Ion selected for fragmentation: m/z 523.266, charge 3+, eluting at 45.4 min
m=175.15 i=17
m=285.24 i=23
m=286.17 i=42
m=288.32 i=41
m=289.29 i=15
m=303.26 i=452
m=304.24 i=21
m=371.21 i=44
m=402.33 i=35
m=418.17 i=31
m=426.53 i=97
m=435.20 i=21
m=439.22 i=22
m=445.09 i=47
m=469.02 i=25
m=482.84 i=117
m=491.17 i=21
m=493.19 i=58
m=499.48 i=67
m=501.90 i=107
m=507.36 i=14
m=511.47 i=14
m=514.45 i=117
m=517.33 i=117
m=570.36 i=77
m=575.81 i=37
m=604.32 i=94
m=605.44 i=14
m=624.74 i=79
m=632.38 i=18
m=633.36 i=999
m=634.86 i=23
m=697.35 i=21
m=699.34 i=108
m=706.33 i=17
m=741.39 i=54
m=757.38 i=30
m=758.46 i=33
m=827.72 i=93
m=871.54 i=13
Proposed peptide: (tmt)-TAPAEQHWDQR (99%)
Protein's organism: Paratrimastix pyriformis
Precursor neutral mass: 1566.776 Da
Residues the ladder does not order: T1-A2
Peaks accounted for: 175.15 y1, 285.24 y2-18, 286.17 y2-17, 303.26 y2, 371.21 y5(2+), 402.33 b2, 418.17 y3, 426.53 y6-18(2+), 435.20 y6(2+), 482.84 b7(2+), 499.48 b3, 517.33 prec-18(3+), 570.36 b4, 575.81 b8(2+), 604.32 y4, 605.44 y4 M+1, 633.36 b9(2+), 697.35 b10(2+), 699.34 b5, 741.39 y5

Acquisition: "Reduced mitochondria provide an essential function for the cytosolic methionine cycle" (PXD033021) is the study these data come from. Organism(s): Paratrimastix pyriformis. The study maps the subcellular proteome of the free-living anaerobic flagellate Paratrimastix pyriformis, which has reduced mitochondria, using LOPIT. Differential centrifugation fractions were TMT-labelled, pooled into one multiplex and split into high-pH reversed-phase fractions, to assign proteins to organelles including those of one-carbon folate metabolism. The sample: material: cells; tmt channels: differential centrifugation subcellular fractions (LOPIT). For digestion, trypsin was used. Run on Orbitrap Fusion, fragmented with CID. Fragment m/z values are accurate only to about 0.5.